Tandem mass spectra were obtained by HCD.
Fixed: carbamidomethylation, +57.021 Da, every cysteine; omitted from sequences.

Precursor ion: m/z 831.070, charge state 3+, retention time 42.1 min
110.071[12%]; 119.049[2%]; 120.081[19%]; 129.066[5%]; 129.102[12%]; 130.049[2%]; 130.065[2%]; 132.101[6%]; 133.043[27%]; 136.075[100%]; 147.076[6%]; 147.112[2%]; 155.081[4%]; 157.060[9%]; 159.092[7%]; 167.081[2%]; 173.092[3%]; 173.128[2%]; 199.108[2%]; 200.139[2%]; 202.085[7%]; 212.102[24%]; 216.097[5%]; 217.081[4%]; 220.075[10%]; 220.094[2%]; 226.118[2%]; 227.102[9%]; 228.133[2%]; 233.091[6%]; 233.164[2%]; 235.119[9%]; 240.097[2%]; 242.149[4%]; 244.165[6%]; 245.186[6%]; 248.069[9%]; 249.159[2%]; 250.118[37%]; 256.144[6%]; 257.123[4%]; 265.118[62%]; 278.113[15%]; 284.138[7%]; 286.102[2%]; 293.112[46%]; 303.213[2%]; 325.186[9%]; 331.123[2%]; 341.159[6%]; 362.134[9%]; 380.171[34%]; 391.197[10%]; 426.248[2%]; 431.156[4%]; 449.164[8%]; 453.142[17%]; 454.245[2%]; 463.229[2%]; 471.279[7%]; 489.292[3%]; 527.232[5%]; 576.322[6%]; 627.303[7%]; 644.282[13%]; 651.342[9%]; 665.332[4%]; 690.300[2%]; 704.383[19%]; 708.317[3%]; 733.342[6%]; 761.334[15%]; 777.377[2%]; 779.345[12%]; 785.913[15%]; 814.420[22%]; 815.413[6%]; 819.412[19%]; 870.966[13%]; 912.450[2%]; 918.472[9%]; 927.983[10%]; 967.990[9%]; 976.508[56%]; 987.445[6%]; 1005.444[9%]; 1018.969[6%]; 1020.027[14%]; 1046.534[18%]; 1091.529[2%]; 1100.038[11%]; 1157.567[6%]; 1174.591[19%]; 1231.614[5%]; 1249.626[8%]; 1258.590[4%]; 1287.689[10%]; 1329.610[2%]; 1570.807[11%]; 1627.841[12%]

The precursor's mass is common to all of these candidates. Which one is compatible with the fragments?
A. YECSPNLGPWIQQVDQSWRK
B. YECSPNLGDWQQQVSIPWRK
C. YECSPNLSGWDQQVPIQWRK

Candidate A: YECSPNLGPWIQQVDQSWRK.

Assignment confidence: 99%
Annotation: 147.112 (y1 +K); 303.213 (y2 +R); 489.292 (y3 +W); 576.322 (y4 +S); 704.383 (y5 +Q); 819.412 (y6 +D); 918.472 (y7 +V); 1046.534 (y8 +Q); 1174.591 (y9 +Q); 1287.689 (y10 +I); 1570.807 (y12 +PW); 785.913 (y12++); 1627.841 (y13 +G); 814.420 (y13++); 870.966 (y14++ +L); 927.983 (y15++ +N); 976.508 (y16++ +P); 1020.027 (y17++ +S); 1100.038 (y18++ +C); 293.112 (b2 +YE); 453.142 (b3 +C); 129.102 (y1-H2O); 471.279 (y3-H2O); 1157.567 (y9-NH3); 967.990 (y16-NH3++); 1091.529 (y18-NH3++); 265.118 (a2); 155.081 (GP internal); 200.139 (NL-CO internal); 212.102 (PN internal); 216.097 (QS internal); 220.075 (CS-CO internal); 228.133 (NL internal); 242.149 (IQ internal); 248.069 (CS internal); 256.144 (PW-CO internal); 257.123 (QQ internal); 284.138 (PW internal); 325.186 (PNL internal); 331.123 (DQS internal); 341.159 (GPW internal); 454.245 (LGPW internal); 133.043 (immonium C(cam)); 136.075 (immonium Y); 159.092 (immonium W)